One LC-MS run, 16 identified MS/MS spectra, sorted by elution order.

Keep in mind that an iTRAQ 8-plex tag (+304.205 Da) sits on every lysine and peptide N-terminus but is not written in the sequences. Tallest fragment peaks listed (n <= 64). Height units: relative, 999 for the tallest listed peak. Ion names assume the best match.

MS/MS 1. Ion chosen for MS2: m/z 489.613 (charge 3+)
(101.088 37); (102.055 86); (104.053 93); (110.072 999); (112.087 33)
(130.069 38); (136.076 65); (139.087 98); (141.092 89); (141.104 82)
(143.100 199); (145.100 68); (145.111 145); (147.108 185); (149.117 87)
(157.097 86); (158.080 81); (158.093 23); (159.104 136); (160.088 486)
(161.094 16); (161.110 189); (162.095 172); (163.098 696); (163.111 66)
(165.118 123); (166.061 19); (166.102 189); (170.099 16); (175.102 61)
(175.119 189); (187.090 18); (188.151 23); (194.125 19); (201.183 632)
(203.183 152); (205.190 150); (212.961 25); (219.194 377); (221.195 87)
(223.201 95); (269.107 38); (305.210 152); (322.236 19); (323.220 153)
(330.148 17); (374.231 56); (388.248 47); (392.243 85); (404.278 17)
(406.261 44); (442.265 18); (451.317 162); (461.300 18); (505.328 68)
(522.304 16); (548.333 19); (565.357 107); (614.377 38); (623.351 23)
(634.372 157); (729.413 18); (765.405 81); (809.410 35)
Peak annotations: 451.32 y1 +K | 565.36 y2 +N | 406.26 b1 +T | 505.33 b2 +V | 634.37 b3 +E | 765.41 b4 +M | 548.33 y2-NH3 | 102.06 E immonium | 104.05 M immonium | 110.07 H immonium | 305.21 whole tag
Possible sequences:
* TVEMHNK - confident
Molecular formula: C49[13C]14H107N17[15N]2O18S | Intensity explained: 25% | Observed mass: 1465.817 Da

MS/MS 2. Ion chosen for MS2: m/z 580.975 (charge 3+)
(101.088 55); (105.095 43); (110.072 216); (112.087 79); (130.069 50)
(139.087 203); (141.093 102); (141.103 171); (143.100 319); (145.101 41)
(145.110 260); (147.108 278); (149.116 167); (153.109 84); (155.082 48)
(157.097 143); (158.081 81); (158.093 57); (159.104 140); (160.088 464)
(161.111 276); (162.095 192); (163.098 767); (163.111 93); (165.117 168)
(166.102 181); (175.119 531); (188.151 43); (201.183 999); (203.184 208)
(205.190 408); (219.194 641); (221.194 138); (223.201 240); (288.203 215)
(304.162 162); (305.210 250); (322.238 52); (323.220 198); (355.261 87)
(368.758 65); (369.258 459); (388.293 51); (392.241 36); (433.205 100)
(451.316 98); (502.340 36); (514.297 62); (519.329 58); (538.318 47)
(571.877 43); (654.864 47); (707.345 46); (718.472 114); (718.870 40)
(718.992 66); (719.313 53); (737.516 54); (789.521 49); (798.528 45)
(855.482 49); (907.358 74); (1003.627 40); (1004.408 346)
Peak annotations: 175.12 y1 +R | 304.16 y2 +E | 433.21 y3 +E | 907.36 y9 | 1004.41 y10 +P | 737.52 b1 +K | 369.26 b1²⁺ | 654.86 b8²⁺ | 158.09 y1-NH3 | 112.09 R-NH3 immonium
Possible sequences:
* KPGMGGGDEER - confident
Molecular formula: C58[13C]14H121N21[15N]2O24S | Intensity explained: 17% | Observed mass: 1739.903 Da

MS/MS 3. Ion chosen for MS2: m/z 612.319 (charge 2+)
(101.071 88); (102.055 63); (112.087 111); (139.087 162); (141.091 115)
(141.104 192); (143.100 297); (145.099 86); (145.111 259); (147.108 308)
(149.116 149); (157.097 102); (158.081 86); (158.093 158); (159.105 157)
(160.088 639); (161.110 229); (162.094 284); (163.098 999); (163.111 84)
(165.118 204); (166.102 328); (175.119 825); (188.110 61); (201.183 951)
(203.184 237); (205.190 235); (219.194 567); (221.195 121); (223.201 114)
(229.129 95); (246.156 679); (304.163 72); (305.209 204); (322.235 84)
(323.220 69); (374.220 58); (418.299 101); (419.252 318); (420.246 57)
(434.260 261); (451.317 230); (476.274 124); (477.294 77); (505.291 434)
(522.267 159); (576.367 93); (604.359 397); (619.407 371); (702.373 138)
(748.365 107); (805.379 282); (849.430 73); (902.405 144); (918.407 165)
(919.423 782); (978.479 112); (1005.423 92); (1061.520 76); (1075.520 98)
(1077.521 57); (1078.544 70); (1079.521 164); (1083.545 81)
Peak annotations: 175.12 y1 +R | 246.16 y2 +A | 522.27 y4 +FE | 748.37 y6 +PE | 805.38 y7 +G | 419.25 b1 +N | 476.27 b2 +G | 702.37 b4 +PE | 849.43 b5 +F | 978.48 b6 +E | 158.09 y1-NH3 | 229.13 y2-NH3 | 102.06 E immonium | 112.09 R-NH3 immonium | 305.21 whole tag
Possible sequences:
* NGPEFEAR - confident
Molecular formula: C46[13C]7H82N15[15N]O17 | Intensity explained: 24% | Species: Acanthochromis polyacanthus | Observed mass: 1222.623 Da

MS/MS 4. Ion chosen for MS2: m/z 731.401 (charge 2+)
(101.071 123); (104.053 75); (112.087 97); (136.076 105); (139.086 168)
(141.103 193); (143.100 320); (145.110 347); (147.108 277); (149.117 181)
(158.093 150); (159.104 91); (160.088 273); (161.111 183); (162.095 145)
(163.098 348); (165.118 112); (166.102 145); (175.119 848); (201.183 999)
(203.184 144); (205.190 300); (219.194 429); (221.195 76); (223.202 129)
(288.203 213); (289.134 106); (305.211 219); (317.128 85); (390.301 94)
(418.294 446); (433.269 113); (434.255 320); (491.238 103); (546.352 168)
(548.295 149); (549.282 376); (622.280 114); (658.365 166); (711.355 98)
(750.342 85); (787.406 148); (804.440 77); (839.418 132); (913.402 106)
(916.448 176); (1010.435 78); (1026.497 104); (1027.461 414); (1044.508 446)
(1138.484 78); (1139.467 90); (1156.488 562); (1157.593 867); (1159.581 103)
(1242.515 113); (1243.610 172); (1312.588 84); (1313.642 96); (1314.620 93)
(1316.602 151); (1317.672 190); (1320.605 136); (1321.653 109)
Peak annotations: 175.12 y1 +R | 288.20 y2 +L | 658.37 y5 +NQQ | 787.41 y6 +E | 916.45 y7 +E | 1044.51 y8 +Q | 418.29 b1 +L | 546.35 b2 +Q | 804.44 b4 +EE | 158.09 y1-NH3 | 1026.50 y8-H2O | 390.30 a1 | 101.07 Q immonium | 112.09 R-NH3 immonium | 305.21 whole tag
Possible sequences:
* LQEENQQLR - confident
Molecular formula: C54[13C]7H104N19[15N]O21 | Intensity explained: 25% | Observed mass: 1460.787 Da
Probable co-eluting peptide: ENYQMGQMR, charge 2, m/z 730.85; its peaks: 491.24 y4 | 548.30 b2 | 622.28 y5 | 750.34 y6 | 839.42 b4 | 913.40 y7

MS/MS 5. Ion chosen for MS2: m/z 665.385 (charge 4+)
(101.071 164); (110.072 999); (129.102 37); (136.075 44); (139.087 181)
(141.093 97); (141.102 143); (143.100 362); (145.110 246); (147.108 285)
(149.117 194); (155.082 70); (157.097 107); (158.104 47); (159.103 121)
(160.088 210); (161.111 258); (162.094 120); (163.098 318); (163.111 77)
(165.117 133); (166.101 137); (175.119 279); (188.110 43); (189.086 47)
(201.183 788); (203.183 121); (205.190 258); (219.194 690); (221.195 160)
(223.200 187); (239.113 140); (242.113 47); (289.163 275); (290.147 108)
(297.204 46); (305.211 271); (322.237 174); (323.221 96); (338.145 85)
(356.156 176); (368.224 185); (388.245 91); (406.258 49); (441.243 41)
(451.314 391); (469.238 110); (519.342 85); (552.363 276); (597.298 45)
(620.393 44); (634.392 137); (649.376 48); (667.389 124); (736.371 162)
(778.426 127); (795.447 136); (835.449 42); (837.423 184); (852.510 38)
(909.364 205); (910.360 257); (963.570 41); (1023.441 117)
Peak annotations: 451.31 y1 +K | 552.36 y2 +T | 667.39 y3 +D | 795.45 y4 +Q | 406.26 b1 +T | 519.34 b2 +L | 620.39 b3 +T | 634.39 b6²⁺ +SQK | 649.38 y3-H2O | 778.43 y4-NH3 | 101.07 Q immonium | 305.21 whole tag
Possible sequences:
* TLTSQKPGSNIQQDTK - fairly confident
Molecular formula: C93[13C]21H196N31[15N]3O37 | Intensity explained: 16% | Observed mass: 2657.511 Da

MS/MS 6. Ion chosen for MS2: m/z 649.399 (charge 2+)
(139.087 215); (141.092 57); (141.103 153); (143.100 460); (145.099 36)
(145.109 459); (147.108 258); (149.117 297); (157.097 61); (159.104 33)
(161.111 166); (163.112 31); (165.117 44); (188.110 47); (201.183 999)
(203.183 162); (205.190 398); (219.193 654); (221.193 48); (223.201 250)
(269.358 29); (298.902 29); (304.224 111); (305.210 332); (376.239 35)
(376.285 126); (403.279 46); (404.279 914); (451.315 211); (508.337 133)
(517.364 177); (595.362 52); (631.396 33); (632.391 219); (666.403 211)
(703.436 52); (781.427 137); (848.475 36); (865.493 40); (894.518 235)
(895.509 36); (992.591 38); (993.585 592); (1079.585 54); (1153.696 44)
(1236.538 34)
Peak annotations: 451.32 y1 +K | 508.34 y2 +G | 595.36 y3 +S | 666.40 y4 +A | 781.43 y5 +D | 894.52 y6 +I | 404.28 b1 +V | 517.36 b2 +I | 632.39 b3 +D | 703.44 b4 +A | 376.29 a1 | 305.21 whole tag
Possible sequences:
* VIDASGK - confident
Molecular formula: C43[13C]14H100N14[15N]2O17 | Intensity explained: 32% | Observed mass: 1296.783 Da

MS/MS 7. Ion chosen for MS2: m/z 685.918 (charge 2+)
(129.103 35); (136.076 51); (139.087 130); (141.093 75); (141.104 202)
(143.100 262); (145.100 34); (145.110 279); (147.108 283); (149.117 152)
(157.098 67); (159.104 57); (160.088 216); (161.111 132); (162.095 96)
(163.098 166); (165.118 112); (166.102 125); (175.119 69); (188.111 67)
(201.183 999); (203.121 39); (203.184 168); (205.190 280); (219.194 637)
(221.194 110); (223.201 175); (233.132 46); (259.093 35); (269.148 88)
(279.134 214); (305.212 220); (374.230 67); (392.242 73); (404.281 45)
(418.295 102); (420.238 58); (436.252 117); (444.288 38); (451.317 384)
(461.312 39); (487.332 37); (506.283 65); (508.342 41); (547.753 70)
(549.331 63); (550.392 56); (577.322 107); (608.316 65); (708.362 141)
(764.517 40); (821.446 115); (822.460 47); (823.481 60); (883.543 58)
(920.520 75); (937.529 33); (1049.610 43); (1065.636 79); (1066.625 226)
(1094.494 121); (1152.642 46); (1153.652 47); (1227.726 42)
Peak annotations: 451.32 y1 +K | 550.39 y2 +V | 392.24 b1 +S | 506.28 b2 +N | 577.32 b3 +A | 708.36 b4 +M | 821.45 b5 +L | 920.52 b6 +V | 549.33 a3 | 305.21 whole tag
Possible sequences:
* SNAMLVK - fairly confident
Molecular formula: C46[13C]14H107N15[15N]2O16S | Intensity explained: 16% | Observed mass: 1369.821 Da

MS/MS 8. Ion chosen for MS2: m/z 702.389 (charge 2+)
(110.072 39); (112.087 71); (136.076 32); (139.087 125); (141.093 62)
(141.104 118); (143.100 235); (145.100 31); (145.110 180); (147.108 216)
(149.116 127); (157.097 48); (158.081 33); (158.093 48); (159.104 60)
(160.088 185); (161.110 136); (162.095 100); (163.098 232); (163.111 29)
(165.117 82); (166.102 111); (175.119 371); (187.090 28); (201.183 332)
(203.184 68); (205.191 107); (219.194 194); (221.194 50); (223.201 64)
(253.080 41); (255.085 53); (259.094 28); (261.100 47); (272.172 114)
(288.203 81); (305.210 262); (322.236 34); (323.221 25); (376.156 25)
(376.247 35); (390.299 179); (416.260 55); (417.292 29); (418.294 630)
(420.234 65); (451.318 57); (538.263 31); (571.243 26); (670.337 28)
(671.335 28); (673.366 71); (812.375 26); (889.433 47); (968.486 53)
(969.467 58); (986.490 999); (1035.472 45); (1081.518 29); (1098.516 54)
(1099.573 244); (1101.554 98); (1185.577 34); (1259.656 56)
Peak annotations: 175.12 y1 +R | 288.20 y2 +L | 416.26 y3 +Q | 673.37 y5 +QE | 889.43 y7 +SE | 986.49 y8 +P | 418.29 b1 +I | 158.09 y1-NH3 | 968.49 y8-H2O | 969.47 y8-NH3 | 390.30 a1 | 112.09 R-NH3 immonium | 305.21 whole tag
Possible sequences:
* IPSEQEQLR - confident
Molecular formula: C53[13C]7H102N17[15N]O20 | Intensity explained: 41% | Observed mass: 1402.763 Da

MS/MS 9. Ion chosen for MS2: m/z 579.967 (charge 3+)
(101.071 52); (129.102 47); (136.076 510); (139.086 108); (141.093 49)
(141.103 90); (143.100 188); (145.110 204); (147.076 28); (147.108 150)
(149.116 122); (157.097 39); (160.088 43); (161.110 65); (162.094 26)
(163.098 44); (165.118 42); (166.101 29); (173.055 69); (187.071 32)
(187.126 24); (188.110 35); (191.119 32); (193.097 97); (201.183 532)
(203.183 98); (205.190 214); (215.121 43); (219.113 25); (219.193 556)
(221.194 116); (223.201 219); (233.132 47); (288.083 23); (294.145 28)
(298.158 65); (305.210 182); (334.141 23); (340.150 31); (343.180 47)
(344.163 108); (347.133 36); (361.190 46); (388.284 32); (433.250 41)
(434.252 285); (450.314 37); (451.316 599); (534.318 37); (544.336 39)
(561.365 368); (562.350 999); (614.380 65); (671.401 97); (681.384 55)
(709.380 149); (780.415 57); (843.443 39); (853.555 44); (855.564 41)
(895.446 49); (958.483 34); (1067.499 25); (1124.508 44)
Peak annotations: 451.32 y1 +K | 614.38 y2 +Y | 671.40 y3 +G | 843.44 y5 +GD | 958.48 y6 +D | 434.25 b1 +E | 709.38 b3 +QF | 780.42 b4 +A | 895.45 b5 +D | 1067.50 b7 +GD | 1124.51 b8 +G | 534.32 a2 | 681.38 a3 | 288.08 int DGD | 334.14 int FAD | 101.07 Q immonium | 136.08 Y immonium | 305.21 whole tag
Possible sequences:
* EQFADGDGYK - confident
Molecular formula: C63[13C]14H116N18[15N]2O25 | Intensity explained: 30% | Observed mass: 1736.879 Da

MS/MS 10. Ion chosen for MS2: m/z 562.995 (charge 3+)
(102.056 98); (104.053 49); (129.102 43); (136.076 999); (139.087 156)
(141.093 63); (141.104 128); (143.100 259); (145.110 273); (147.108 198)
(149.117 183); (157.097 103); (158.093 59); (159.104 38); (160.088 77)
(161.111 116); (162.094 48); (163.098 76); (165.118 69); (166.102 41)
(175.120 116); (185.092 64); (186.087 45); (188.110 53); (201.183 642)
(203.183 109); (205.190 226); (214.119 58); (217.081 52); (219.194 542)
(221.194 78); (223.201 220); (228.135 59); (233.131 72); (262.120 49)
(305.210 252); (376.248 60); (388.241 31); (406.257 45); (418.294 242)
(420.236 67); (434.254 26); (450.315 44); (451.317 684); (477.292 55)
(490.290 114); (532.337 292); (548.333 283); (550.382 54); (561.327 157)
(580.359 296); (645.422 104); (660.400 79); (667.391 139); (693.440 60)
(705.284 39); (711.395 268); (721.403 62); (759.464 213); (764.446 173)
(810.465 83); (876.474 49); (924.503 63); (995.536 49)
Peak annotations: 451.32 y1 +K | 550.38 y2 +V | 406.26 y4²⁺ +FN | 376.25 b1 +A | 490.29 b2 +N | 561.33 b3 +A | 660.40 b4 +V | 876.47 b6 +SE | 102.06 E immonium | 305.21 whole tag
Possible sequences:
* ANAVSEFNVK - fairly confident
* INLNYPSEK at M+1 - doubtful
Molecular formula: C61[13C]14H123N19[15N]2O22 | Intensity explained: 17% | Species: Acanthochromis polyacanthus | Observed mass: 1685.963 Da
Probable co-eluting peptide: TAAYVNAIEK, charge 3, m/z 563.33; its peaks: 477.29 b2 | 548.33 b3 | 580.36 y2 | 693.44 y3 | 711.40 b4 | 810.47 b5 | 924.50 b6 | 995.54 b7

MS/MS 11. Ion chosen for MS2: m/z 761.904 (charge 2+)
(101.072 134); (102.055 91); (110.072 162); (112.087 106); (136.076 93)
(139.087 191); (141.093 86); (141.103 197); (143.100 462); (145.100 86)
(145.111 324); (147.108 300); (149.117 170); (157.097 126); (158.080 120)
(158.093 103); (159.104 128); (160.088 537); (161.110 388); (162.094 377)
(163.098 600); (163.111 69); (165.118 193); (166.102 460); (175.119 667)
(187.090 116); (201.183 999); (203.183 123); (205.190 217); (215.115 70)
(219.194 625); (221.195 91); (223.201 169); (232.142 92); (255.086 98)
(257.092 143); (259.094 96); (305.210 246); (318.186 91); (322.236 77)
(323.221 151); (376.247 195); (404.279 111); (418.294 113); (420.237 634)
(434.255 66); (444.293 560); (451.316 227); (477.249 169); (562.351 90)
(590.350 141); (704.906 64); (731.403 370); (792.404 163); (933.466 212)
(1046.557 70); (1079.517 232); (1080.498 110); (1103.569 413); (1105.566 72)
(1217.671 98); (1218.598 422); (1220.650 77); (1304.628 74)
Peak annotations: 175.12 y1 +R | 232.14 y2 +G | 444.29 y4 +VL | 731.40 y7 +TAD | 933.47 y9 +SD | 1046.56 y10 +I | 1103.57 y11 +G | 420.24 b1 +D | 590.35 b3 +GI | 792.40 b5 +SD | 1079.52 b8 +TAD | 158.09 y1-NH3 | 215.12 y2-NH3 | 562.35 a3 | 112.09 R-NH3 immonium | 305.21 whole tag
Possible sequences:
* DGISDTADVLGR - confident
Molecular formula: C56[13C]7H107N18[15N]O24 | Intensity explained: 29% | Species: Acanthochromis polyacanthus | Observed mass: 1521.793 Da

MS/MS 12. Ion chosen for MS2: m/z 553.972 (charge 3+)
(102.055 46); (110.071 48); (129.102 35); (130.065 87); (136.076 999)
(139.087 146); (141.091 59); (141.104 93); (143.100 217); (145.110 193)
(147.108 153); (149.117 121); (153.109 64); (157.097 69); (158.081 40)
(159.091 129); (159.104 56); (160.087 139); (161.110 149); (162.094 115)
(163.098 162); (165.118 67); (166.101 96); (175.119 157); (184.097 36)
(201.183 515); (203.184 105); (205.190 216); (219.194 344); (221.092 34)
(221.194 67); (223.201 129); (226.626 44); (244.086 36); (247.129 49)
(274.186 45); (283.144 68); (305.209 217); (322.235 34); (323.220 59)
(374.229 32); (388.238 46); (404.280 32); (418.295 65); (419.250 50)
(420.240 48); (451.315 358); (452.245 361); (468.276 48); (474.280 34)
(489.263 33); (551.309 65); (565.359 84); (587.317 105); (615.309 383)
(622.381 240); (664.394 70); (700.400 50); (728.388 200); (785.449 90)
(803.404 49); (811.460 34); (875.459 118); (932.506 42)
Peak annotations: 451.32 y1 +K | 565.36 y2 +N | 622.38 y3 +G | 785.45 y4 +Y | 932.51 y5 +F | 452.25 b1 +M[+15.9949] | 615.31 b2 +Y | 728.39 b3 +L | 875.46 b4 +F | 551.31 b2-CH4SO | 664.39 b3-CH4SO | 811.46 b4-CH4SO | 587.32 a2 | 700.40 a3 | 136.08 Y immonium | 305.21 whole tag
Possible sequences:
* M[+15.9949]YLFYGNK - confident
Molecular formula: C64[13C]14H118N16[15N]2O19S | Intensity explained: 42% | Species: Acanthochromis polyacanthus | Observed mass: 1658.894 Da

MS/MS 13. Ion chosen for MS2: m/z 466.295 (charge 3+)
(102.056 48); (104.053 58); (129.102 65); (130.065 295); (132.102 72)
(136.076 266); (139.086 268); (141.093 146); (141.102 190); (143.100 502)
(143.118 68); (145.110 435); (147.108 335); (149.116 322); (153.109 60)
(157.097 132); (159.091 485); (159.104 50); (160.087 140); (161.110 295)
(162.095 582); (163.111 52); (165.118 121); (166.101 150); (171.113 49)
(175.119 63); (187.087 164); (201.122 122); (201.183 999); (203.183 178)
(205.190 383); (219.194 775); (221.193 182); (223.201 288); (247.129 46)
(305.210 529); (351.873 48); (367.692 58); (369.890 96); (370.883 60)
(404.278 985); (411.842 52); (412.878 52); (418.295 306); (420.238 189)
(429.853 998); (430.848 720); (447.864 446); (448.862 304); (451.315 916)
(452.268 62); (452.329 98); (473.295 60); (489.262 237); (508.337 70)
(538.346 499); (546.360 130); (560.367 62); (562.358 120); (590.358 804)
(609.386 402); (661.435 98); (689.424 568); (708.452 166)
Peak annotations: 451.32 y1 +K | 538.35 y2 +S | 609.39 y3 +A | 708.45 y4 +V | 404.28 b1 +V | 590.36 b2 +W | 689.42 b3 +V | 562.36 a2 | 661.44 a3 | 159.09 W immonium | 305.21 whole tag
Possible sequences:
* VWVVASK - confident
Molecular formula: C52[13C]14H109N15[15N]2O15 | Intensity explained: 32% | Species: Acanthochromis polyacanthus | Observed mass: 1395.863 Da

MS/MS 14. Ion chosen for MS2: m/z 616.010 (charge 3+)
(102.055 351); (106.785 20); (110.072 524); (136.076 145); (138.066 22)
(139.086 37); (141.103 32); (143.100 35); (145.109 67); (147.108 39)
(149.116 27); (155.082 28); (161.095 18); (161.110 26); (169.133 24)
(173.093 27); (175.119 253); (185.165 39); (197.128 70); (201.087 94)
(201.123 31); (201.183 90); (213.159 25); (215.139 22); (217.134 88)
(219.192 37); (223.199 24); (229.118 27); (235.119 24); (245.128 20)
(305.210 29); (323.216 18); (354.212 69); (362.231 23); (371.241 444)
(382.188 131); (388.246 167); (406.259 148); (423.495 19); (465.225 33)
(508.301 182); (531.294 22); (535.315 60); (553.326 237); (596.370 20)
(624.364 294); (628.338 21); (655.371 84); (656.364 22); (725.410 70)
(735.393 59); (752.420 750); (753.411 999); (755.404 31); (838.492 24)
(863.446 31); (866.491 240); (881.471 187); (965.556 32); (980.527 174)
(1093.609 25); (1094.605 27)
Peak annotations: 175.12 y1 +R | 371.24 y3 +PV | 508.30 y4 +H | 655.37 y5 +F | 752.42 y6 +P | 881.47 y7 +E | 980.53 y8 +V | 1093.61 y9 +I | 406.26 b1 +T | 553.33 b2 +F | 624.36 b3 +A | 753.41 b4 +E | 866.49 b5 +I | 965.56 b6 +V | 1094.61 b7 +E | 354.21 y3-NH3 | 863.45 y7-H2O | 535.32 b2-H2O | 735.39 b4-H2O | 596.37 a3 | 725.41 a4 | 838.49 a5 | 169.13 int PV-CO | 173.09 int AE-CO | 185.17 int IV-CO | 197.13 int PV | 201.09 int AE | 201.12 int VE-CO | 213.16 int IV | 217.13 int PF-CO | 229.12 int VE | 235.12 int HP | 245.13 int PF | 382.19 int PFH | 102.06 E immonium | 110.07 H immonium
Possible sequences:
* TFAEIVEPFHPVR - confident
Molecular formula: C80[13C]7H132N21[15N]O22 | Intensity explained: 85% | Species: Acanthochromis polyacanthus | Observed mass: 1845.008 Da

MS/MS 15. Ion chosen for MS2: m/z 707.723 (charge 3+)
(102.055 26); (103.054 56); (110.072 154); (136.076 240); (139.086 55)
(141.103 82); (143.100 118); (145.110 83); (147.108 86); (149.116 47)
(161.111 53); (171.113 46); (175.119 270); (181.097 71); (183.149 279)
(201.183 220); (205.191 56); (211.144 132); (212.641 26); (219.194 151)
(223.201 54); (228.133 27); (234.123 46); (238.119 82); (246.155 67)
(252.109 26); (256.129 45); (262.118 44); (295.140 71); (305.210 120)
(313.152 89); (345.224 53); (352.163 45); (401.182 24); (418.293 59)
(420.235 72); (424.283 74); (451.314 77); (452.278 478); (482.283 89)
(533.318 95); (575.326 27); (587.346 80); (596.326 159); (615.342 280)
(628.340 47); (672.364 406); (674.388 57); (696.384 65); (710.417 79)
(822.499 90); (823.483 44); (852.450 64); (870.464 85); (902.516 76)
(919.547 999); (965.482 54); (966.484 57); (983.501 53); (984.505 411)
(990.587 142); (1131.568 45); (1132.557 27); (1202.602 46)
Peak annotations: 175.12 y1 +R | 246.16 y2 +A | 345.22 y3 +V | 482.28 y4 +H | 596.33 y5 +N | 822.50 y7 +II | 919.55 y8 +P | 990.59 y9 +A | 452.28 b1 +F | 615.34 b2 +Y | 672.36 b3 +G | 870.46 b5 +PT | 984.51 b6 +N | 1131.57 b7 +F | 1202.60 b8 +A | 902.52 y8-NH3 | 852.45 b5-H2O | 966.48 b6-H2O | 424.28 a1 | 587.35 a2 | 171.11 int VA | 183.15 int PI-CO | 211.14 int PI | 228.13 int IN | 234.12 int NF-CO | 238.12 int GPT-H2O | 252.11 int NH | 256.13 int GPT | 262.12 int NF | 295.14 int PTN-H2O | 313.15 int PTN | 575.33 int PIINH | 110.07 H immonium | 136.08 Y immonium | 305.21 whole tag
Possible sequences:
* FYGPTNFAPIINHVAR - confident
Molecular formula: C93[13C]7H149N26[15N]O24 | Intensity explained: 73% | Observed mass: 2120.147 Da

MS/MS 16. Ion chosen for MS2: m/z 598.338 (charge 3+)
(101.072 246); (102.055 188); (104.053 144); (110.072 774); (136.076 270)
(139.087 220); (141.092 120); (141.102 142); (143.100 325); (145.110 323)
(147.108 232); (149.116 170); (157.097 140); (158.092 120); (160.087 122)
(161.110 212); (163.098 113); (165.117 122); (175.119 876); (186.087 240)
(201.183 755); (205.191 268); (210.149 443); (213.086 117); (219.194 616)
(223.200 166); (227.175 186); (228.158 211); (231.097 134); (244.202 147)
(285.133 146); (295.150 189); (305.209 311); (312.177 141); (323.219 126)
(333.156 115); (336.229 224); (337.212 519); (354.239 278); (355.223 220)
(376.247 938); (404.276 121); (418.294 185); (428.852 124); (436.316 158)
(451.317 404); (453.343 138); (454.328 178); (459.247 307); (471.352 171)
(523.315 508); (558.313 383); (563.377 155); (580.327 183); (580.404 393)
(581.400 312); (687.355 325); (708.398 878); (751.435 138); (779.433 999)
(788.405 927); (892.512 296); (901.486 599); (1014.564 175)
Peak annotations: 175.12 y1 +R | 312.18 y2 +H | 459.25 y3 +F | 558.31 y4 +V | 687.36 y5 +E | 788.41 y6 +T | 901.49 y7 +L | 1014.56 y8 +L | 376.25 b1 +A | 523.32 b2 +F | 708.40 b4 +GQ | 779.43 b5 +A | 892.51 b6 +L | 158.09 y1-NH3 | 295.15 y2-NH3 | 751.44 a5 | 186.09 int GQ | 213.09 int TE-H2O | 227.18 int LL | 231.10 int TE | 285.13 int FH | 333.16 int FGQ | 101.07 Q immonium | 102.06 E immonium | 110.07 H immonium | 305.21 whole tag
Possible sequences:
* AFGQALLTEVFHR - confident
Molecular formula: C76[13C]7H129N22[15N]O21 | Intensity explained: 53% | Species: Acanthochromis polyacanthus | Observed mass: 1791.992 Da

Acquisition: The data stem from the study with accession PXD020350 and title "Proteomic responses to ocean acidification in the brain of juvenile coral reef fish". The biological source of the sample is Acanthochromis polyacanthus. The sample: material: whole brain; time: juvenile, 5 weeks old; extract: protein, tryptic peptides, SCX fractionated; mixed channels: control and elevated CO2 (short-term, long-term, inter-generational) for sensitive and tolerant parental phenotypes. The protease used was trypsin. MS used: Q Exactive HF.